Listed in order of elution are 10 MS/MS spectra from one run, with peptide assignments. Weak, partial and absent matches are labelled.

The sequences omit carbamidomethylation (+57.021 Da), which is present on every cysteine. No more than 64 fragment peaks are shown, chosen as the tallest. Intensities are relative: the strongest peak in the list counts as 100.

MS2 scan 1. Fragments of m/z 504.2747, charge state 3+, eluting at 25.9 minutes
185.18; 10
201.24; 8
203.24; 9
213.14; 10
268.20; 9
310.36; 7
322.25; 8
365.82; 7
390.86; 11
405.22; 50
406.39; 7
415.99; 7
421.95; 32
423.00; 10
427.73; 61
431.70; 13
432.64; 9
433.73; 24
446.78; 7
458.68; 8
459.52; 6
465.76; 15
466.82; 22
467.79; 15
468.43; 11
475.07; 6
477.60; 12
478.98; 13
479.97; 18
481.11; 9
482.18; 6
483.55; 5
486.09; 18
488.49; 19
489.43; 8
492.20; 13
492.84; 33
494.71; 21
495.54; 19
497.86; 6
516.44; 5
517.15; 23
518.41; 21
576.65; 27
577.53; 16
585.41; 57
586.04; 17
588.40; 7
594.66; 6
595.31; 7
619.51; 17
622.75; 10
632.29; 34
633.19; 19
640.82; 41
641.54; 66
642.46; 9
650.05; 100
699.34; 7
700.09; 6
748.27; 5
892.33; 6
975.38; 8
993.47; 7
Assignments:
m/z 268.20: y2
m/z 405.22: y3
m/z 203.24: y3(2+)
m/z 518.41: y4
m/z 619.51: y5
m/z 310.36: y5(2+)
m/z 431.70: y7(2+)
m/z 517.15: y9(2+)
m/z 585.41: y10(2+)
m/z 390.86: y10(3+)
m/z 650.05: y11(2+)
m/z 433.73: y11(3+)
m/z 699.34: y12(2+)
m/z 466.82: y12(3+)
m/z 213.14: b2
m/z 892.33: b8
m/z 446.78: b8(2+)
m/z 993.47: b9
m/z 622.75: b11(2+)
m/z 365.82: y6-H2O(2+)
m/z 185.18: a2
m/z 488.49: y8(2+) or b9-H2O(2+)
m/z 406.39: y3 13C
Interpretation: LVEHGLNETIHSR(+6.02)
Match probability: 0.99

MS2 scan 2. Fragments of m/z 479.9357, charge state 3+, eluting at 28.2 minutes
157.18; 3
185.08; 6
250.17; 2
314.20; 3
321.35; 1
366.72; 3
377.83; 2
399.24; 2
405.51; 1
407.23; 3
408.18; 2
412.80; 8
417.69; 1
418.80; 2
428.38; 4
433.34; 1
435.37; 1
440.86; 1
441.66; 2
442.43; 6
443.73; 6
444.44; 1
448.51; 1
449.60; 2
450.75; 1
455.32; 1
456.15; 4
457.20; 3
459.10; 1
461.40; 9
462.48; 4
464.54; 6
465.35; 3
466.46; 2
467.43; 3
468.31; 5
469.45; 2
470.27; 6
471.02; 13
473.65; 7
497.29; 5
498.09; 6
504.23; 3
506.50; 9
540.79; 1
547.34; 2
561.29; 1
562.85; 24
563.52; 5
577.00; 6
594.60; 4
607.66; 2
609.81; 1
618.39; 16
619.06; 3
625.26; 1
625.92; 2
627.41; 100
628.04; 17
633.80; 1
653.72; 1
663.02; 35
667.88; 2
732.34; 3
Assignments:
m/z 504.23: y4
m/z 377.83: y6(2+)
m/z 506.50: y8(2+)
m/z 562.85: y9(2+)
m/z 627.41: y10(2+)
m/z 663.02: y11(2+)
m/z 185.08: b2
m/z 314.20: b3
m/z 618.39: y10-H2O(2+)
m/z 157.18: a2
Interpretation: LAEIQELHHSVR(+6.02)
Match probability: 0.99

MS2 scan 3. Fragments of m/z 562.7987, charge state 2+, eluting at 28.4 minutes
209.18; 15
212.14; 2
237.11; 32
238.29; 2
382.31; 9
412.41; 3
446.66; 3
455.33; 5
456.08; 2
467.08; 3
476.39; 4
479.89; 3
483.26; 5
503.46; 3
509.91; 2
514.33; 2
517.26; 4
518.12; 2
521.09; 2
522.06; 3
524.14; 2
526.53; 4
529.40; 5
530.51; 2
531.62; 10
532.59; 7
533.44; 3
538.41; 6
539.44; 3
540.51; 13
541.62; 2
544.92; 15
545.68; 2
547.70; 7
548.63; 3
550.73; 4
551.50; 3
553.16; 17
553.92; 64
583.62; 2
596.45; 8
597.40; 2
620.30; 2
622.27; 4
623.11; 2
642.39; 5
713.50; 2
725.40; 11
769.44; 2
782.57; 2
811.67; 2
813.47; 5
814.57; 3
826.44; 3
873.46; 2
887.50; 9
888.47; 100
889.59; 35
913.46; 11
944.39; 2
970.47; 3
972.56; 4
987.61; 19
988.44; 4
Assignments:
m/z 412.41: y3
m/z 483.26: y4
m/z 596.45: y5
m/z 725.40: y6
m/z 888.47: y7
m/z 987.61: y8
m/z 237.11: b2
m/z 529.40: b4
m/z 642.39: b5
m/z 713.50: b6
m/z 873.46: b7
m/z 972.56: b8
m/z 382.31: b3-H2O
m/z 209.18: a2
m/z 553.92: prec-H2O(2+)
m/z 530.51: b4 13C
m/z 597.40: y5 13C
m/z 889.59: y7 13C
m/z 988.44: y8 13C
Interpretation: HVYEIACVK(+6.02)
Match probability: 0.99

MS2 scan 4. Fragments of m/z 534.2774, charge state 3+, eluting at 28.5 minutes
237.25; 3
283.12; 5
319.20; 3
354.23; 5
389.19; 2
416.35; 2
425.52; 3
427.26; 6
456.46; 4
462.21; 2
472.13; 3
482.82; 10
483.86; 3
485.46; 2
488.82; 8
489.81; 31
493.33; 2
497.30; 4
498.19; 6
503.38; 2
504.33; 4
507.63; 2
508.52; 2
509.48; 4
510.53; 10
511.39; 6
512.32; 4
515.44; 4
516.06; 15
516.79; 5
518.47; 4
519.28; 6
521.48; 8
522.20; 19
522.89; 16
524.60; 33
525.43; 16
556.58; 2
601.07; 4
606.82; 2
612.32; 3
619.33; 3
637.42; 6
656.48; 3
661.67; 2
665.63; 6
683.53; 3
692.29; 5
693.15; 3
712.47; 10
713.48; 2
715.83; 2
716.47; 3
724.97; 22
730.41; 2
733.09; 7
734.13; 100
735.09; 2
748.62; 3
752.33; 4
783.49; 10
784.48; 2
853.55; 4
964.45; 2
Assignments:
m/z 389.19: y3
m/z 637.42: y5
m/z 752.33: y6
m/z 853.55: y7
m/z 427.26: y7(2+)
m/z 734.13: y12(2+)
m/z 489.81: y12(3+)
m/z 964.45: b8
m/z 606.82: b10(2+)
m/z 482.82: b8(2+) or y8-H2O(2+)
m/z 724.97: b12(2+) or y12-H2O(2+)
Interpretation: K(+6.02)HEAFETDFTVHK(+6.02)
Match probability: 0.99

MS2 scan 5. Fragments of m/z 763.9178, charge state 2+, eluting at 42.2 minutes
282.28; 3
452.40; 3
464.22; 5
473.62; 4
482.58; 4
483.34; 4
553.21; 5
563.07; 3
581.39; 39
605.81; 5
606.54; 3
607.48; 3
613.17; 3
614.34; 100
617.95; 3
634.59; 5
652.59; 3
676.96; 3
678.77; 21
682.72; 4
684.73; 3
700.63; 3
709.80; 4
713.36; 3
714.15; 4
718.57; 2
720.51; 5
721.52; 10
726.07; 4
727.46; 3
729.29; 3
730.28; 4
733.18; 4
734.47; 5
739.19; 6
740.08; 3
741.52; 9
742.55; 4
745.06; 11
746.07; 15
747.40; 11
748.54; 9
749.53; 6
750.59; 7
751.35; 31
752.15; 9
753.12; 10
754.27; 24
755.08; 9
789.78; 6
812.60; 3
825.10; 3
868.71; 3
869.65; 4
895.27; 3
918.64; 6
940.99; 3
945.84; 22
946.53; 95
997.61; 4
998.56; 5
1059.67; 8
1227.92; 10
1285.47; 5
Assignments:
m/z 634.59: y8
m/z 721.52: y9
m/z 946.53: y11
m/z 1059.67: y12
m/z 1227.92: y14
m/z 614.34: y14(2+)
m/z 581.39: b6
m/z 282.28: b3-H2O
m/z 678.77: b7 or y15(2+)
Interpretation: AVEPALPQSPAGGAGAK(+6.02)
Match probability: 0.40

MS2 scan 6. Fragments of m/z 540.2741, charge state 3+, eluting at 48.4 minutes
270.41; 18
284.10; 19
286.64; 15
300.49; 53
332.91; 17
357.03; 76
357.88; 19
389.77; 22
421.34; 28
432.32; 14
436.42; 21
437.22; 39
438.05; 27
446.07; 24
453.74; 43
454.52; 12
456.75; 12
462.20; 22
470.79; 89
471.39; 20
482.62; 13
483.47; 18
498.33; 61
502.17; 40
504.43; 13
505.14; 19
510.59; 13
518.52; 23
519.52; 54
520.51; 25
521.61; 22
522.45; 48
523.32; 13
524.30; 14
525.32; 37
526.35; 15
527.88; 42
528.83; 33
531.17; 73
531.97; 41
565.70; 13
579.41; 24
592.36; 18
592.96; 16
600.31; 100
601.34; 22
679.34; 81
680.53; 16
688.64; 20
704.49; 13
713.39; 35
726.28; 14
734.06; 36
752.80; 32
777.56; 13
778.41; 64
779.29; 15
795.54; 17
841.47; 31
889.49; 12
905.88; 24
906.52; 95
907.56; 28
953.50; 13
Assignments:
m/z 436.42: y3
m/z 679.34: y5
m/z 778.41: y6
m/z 389.77: y6(2+)
m/z 906.52: y7
m/z 453.74: y7(2+)
m/z 510.59: y8(2+)
m/z 437.22: b4
m/z 600.31: b5
m/z 713.39: b6
m/z 357.03: b6(2+)
m/z 841.47: b7
m/z 421.34: b7(2+)
m/z 470.79: b8(2+)
m/z 527.88: b9(2+)
m/z 734.06: b12(2+)
m/z 889.49: y7-NH3
m/z 601.34: b5 13C
m/z 680.53: y5 13C
m/z 779.29: y6 13C
m/z 907.56: y7 13C
Interpretation: HGNQYIQVNEPWK(+6.02)
Match probability: 0.99

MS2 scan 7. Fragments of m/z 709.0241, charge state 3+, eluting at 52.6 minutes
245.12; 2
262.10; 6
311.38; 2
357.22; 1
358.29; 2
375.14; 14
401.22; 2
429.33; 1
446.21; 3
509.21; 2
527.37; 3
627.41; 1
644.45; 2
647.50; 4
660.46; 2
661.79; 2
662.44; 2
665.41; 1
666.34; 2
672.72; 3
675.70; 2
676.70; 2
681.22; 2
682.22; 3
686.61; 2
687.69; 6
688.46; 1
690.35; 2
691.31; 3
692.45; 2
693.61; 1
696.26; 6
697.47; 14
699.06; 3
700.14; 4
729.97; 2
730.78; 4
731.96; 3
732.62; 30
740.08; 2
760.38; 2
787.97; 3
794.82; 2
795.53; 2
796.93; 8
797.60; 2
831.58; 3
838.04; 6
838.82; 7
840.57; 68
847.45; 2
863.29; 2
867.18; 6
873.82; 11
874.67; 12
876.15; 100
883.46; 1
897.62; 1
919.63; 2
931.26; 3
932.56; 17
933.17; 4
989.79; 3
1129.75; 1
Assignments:
m/z 647.50: y6
m/z 760.38: y7
m/z 732.62: y13(2+)
m/z 796.93: y14(2+)
m/z 840.57: y15(2+)
m/z 876.15: y16(2+)
m/z 932.56: y17(2+)
m/z 989.79: y18(2+)
m/z 262.10: b2
m/z 375.14: b3
m/z 446.21: b4
m/z 740.08: b13(2+)
Interpretation: M(+15.99)NLASEPQEVLHIGSAHNR(+6.02)
Match probability: 0.99

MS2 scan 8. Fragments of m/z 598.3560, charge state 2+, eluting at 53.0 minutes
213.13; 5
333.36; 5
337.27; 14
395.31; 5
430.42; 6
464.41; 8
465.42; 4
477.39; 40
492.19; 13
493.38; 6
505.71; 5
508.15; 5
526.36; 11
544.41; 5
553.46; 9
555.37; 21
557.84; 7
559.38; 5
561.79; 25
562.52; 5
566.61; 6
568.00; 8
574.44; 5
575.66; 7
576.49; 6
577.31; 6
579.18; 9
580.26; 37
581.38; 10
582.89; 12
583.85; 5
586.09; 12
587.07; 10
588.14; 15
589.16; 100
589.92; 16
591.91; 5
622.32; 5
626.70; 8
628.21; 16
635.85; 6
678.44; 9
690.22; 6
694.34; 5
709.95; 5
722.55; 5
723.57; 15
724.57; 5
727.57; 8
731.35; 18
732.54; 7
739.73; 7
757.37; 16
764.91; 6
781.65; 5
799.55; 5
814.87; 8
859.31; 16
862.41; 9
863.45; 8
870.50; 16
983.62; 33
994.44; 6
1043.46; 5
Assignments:
m/z 337.27: y3
m/z 628.21: y5
m/z 757.37: y6
m/z 870.50: y7
m/z 983.62: y8
m/z 492.19: y8(2+)
m/z 213.13: b2
m/z 731.35: b6
m/z 859.31: b7
m/z 1043.46: b9
m/z 589.16: prec-H2O(2+)
m/z 732.54: b6 13C
Interpretation: IVILEYQPSK(+6.02)
Match probability: 0.99

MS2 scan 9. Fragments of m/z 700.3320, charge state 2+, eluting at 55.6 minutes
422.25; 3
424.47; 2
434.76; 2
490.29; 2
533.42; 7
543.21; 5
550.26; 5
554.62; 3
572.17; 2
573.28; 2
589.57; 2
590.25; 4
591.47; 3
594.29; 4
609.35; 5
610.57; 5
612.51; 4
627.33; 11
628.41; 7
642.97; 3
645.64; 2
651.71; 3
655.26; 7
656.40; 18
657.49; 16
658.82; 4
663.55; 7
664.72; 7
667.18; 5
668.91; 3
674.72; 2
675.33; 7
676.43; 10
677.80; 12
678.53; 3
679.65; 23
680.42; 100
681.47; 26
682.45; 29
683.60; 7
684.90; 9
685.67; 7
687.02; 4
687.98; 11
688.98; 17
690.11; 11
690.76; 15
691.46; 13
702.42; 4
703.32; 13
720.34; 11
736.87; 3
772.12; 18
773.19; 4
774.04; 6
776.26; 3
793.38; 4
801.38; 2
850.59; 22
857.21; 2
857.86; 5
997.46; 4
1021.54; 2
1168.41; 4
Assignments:
m/z 680.42: y5
m/z 793.38: y6
m/z 850.59: y7
m/z 997.46: y8
m/z 550.26: b5
m/z 720.34: b7
m/z 590.25: b6-NH3
m/z 702.42: b7-H2O
m/z 703.32: b7-NH3
m/z 691.46: prec-H2O(2+)
m/z 681.47: y5 13C
Interpretation: ACGNFGIPCELR(+6.02)
Match probability: 0.99

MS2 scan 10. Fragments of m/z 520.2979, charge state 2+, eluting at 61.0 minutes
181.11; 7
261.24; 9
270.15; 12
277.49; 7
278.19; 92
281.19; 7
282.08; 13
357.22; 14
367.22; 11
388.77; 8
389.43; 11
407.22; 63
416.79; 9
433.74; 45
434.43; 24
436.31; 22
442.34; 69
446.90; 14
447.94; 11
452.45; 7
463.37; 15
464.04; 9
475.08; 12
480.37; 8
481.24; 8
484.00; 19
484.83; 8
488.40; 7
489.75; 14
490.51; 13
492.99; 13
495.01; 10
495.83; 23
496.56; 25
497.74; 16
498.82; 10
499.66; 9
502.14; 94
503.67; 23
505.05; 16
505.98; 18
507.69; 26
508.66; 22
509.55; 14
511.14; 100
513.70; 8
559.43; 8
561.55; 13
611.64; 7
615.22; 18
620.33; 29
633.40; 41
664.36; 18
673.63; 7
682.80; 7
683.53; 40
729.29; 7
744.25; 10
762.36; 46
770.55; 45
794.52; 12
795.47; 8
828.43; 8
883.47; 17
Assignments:
m/z 181.11: y1
m/z 278.19: y2
m/z 407.22: y3
m/z 683.53: y5
m/z 770.55: y6
m/z 883.47: y7
m/z 442.34: y7(2+)
m/z 270.15: b3
m/z 357.22: b4
m/z 633.40: b6
m/z 762.36: b7
m/z 511.14: prec-H2O(2+)
Interpretation: GVLSYLEPR(+6.02)
Match probability: 0.99

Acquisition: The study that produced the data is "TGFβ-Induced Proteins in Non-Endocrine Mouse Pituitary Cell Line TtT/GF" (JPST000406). Species: Mus musculus. Experimental condition: strain: TtT/GF; material: cultured cells; silac mix: vehicle (light) and TGFβ (heavy); fraction: fraction 13. Proteolytic enzyme: trypsin. Instrument used: LTQ Orbitrap. The fragment scans are low resolution (about ±0.5 m/z).